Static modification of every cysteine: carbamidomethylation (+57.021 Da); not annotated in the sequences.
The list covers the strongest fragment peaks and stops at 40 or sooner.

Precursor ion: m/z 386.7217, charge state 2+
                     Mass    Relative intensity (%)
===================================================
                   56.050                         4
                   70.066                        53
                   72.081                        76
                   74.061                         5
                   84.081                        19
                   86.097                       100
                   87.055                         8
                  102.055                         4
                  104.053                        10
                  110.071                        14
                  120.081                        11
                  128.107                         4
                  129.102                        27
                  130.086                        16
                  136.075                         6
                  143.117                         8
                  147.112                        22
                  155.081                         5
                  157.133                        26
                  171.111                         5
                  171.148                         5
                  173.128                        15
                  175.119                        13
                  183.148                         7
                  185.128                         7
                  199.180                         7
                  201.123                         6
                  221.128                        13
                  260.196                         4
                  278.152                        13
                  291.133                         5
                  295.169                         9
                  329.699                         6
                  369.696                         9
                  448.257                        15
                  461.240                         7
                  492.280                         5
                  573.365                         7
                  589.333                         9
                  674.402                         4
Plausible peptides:
1) NPLAVMK, 0.98
PTMs: none | Elemental formula: C34H61N9O9S | Calculated mass: 771.4313 Da | Share of listed intensity explained: 69% | Observed mass: 771.429 Da | Residues whose order the peaks leave open: P2-L3, A4-V5
Peak labels: 70.066: P immonium; 72.081: V immonium; 84.081: K-NH3 immonium; 86.097: L/I immonium; 87.055: a1; 104.053: M immonium; 129.102: y1-H2O; 130.086: y1-NH3; 143.117: internal-AV-CO; 147.112: y1; 157.133: internal-LA-CO; 171.111: internal-AV; 185.128: internal-LA; 278.152: y2; 329.699: y6(2+); 448.257: y4

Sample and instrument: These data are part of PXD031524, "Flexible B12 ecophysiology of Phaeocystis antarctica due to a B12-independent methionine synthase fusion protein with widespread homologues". Sample origin: Phaeocystis antarctica. The study examines how the Antarctic haptophyte Phaeocystis antarctica responds to a matrix of iron and vitamin B12 conditions, testing whether it requires B12. Cultures were analysed by label-free shotgun proteomics with proteogenomics, which detected a B12-independent methionine synthase fusion protein (MetE-fusion). The protein sample was treated with trypsin for digestion. Source instrument: Q Exactive.